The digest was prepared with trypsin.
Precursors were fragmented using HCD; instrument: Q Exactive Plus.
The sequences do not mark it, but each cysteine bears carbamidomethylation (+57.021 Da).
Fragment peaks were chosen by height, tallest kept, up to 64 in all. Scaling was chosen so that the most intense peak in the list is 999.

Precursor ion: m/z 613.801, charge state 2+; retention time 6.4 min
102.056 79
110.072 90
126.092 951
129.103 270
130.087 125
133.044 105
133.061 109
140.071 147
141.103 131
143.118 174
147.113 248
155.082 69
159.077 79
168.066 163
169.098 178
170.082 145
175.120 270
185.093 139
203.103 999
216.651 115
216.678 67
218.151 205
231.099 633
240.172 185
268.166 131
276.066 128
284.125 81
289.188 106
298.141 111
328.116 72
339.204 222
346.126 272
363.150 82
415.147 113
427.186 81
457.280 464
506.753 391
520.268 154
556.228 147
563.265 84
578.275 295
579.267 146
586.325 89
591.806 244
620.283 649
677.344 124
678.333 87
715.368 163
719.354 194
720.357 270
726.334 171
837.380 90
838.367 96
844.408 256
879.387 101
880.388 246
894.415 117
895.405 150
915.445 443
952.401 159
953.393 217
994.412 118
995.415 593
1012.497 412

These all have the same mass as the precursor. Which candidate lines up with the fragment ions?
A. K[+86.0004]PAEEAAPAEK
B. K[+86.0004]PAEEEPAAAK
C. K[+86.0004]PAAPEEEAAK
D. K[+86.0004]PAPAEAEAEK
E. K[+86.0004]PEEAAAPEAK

K[+86.0004]PAEEEPAAAK, option B. b and y ions that find a matching peak: 8 for A, 10 for B, 7 for C, 6 for D and 7 for E.

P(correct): 99%
Explained peaks: [(147.113, "y1"), (218.151, "y2"), (289.188, "y3"), (457.280, "y5"), (586.325, "y6"), (715.368, "y7"), (844.408, "y8"), (915.445, "y9"), (1012.497, "y10"), (506.753, "y10(2+)"), (129.103, "y1-H2O"), (130.087, "y1-NH3"), (298.141, "PAE internal"), (427.186, "PAEE internal"), (556.228, "PAEEE internal"), (102.056, "imm. E")]